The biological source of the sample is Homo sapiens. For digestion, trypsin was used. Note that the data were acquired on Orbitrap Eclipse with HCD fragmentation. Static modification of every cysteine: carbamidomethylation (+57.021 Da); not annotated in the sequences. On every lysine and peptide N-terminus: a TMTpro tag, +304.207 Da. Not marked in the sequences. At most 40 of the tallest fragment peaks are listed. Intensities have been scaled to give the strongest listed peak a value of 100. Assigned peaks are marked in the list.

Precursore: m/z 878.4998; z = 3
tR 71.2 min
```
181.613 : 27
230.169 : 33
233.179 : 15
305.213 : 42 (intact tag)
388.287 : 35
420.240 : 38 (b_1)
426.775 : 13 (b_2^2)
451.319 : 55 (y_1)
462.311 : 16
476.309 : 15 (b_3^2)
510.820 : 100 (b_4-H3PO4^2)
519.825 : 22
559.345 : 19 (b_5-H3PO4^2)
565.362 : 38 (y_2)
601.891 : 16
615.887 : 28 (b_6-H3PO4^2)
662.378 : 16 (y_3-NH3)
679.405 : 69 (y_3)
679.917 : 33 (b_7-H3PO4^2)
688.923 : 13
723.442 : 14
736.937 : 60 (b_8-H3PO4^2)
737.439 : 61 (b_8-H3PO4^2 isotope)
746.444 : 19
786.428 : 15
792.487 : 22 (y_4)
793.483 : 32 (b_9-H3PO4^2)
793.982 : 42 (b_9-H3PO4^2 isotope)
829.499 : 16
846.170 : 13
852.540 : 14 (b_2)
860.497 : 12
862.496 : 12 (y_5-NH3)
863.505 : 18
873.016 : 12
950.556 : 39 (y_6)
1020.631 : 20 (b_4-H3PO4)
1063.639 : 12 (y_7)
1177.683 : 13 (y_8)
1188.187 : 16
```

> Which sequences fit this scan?
DKVS(ph)PLQNLASINNK, probability 99%

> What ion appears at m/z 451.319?
The peak at m/z 451.319 belongs to y_1, i.e. the last residue (K), charge 1+.

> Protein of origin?
Histone-lysine N-methyltransferase MECOM (MECOM, Q03112), residues 621 to 635.

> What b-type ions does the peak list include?
b1, b2 and b3.